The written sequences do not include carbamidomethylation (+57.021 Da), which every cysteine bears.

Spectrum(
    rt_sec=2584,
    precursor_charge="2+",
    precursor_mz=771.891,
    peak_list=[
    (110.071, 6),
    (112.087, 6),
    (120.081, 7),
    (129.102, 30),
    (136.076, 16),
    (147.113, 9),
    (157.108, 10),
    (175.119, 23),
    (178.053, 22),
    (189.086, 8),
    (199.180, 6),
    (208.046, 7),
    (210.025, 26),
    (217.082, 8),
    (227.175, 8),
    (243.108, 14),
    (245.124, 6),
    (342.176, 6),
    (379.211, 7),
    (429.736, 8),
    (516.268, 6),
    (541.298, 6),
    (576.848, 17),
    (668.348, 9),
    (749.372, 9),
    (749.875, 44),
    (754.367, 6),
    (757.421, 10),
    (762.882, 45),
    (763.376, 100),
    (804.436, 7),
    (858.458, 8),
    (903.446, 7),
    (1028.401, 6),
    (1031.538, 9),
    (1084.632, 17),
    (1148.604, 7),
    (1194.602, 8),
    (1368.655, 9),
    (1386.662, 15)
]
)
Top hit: RTTAATLMNAYSSR
Estimated probability: 90%
Molecular formula: C63H107N21O22S | Theoretical neutral mass: 1541.7620 Da | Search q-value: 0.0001 | Protein's organism: Homo sapiens | Neutral mass: 1541.767 Da
Explained peaks: 175.12: y1, 1386.66: y13, 1031.54: b10, 516.27: b10^2+, 1194.60: b11, 1368.66: b13, 157.11: y1-H2O, 245.12: y2-NH3, 342.18: b3-NH3, 762.88: prec-H2O^2+, 763.38: prec-NH3^2+, 112.09: imm. R-NH3, 136.08: imm. Y

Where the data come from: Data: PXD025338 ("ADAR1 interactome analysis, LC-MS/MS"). The sample derives from Homo sapiens. Sample conditions: strain: HEK-293T; material: cells. The sample was digested using trypsin. Setup: Q Exactive, HCD.